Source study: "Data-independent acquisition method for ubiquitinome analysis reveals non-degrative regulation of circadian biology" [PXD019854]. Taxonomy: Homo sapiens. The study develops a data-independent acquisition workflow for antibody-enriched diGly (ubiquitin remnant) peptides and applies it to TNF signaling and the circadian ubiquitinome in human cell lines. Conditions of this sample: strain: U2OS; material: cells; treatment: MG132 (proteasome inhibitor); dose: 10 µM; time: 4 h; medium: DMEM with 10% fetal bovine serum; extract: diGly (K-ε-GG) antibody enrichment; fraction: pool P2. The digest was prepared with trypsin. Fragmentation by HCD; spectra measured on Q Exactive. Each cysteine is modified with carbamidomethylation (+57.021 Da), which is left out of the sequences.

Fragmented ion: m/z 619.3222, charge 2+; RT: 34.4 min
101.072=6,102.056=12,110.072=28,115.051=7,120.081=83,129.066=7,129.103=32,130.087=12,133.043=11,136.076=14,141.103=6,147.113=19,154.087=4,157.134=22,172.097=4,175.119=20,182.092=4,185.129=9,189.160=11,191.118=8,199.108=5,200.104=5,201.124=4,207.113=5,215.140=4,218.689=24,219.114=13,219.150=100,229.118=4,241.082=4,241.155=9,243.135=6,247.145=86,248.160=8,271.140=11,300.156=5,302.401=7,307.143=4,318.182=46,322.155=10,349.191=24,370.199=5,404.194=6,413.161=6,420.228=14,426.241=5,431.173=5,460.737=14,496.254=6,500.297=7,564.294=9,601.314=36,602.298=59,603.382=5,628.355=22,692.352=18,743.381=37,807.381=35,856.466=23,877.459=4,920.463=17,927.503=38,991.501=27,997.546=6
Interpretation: VFALDQK(+114.04)M(+15.99)R (confidence 99%)
Mods: a diglycine remnant of ubiquitin on K7 and oxidation on M8; Formula: C53H88N16O16S; Monoisotopic mass: 1236.6285 Da; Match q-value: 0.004
Identified fragments: 175.119 = y1, 322.155 = y2, 564.294 = y3, 692.352 = y4, 807.381 = y5, 404.194 = y5²⁺, 920.463 = y6, 460.737 = y6²⁺, 991.501 = y7, 496.254 = y7²⁺, 247.145 = b2, 318.182 = b3, 500.297 = y3-CH4SO, 628.355 = y4-CH4SO, 743.381 = y5-CH4SO, 856.466 = y6-CH4SO, 927.503 = y7-CH4SO, 219.150 = a2, 157.134 = int AL-CO, 185.129 = int AL, 191.118 = int FA-CO, 201.124 = int LD-CO, 219.114 = int FA, 229.118 = int LD, 300.156 = int ALD, 101.072 = immonium Q, 120.081 = immonium F